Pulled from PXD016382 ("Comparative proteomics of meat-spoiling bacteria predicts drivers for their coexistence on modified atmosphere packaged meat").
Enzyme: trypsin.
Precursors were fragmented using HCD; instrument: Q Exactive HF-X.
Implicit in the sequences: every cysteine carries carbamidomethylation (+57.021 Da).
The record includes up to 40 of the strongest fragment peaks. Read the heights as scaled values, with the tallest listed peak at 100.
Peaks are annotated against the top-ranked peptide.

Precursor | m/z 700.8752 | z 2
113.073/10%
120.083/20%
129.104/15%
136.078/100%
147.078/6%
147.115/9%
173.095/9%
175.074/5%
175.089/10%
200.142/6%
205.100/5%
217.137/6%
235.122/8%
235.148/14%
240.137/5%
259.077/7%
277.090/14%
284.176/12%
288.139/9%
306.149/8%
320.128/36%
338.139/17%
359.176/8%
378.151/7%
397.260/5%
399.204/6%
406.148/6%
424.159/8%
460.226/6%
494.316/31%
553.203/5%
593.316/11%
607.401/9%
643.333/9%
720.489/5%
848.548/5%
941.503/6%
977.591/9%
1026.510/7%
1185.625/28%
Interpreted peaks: 147.12 (y1); 397.26 (y3); 494.32 (y4); 607.40 (y5); 720.49 (y6); 848.55 (y7); 977.59 (y8); 277.09 (b2); 424.16 (b3); 553.20 (b4); 129.10 (y1-H2O); 259.08 (b2-H2O); 406.15 (b3-H2O); 120.08 (Imm-F)
Interpretation: (fo)-M(ox)TFEQILPHLK
ID confidence: fairly high
Mods: formylation on the N-terminus and oxidation on M1; Chemical formula: C64H101N15O18S; Precursor mass error: +13.5 ppm; Bond coverage: 8 of 10; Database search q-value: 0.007; Species: Carnobacterium divergens; Observed mass: 1399.736 Da; Residues the ladder does not order: M1-T2, H9-L10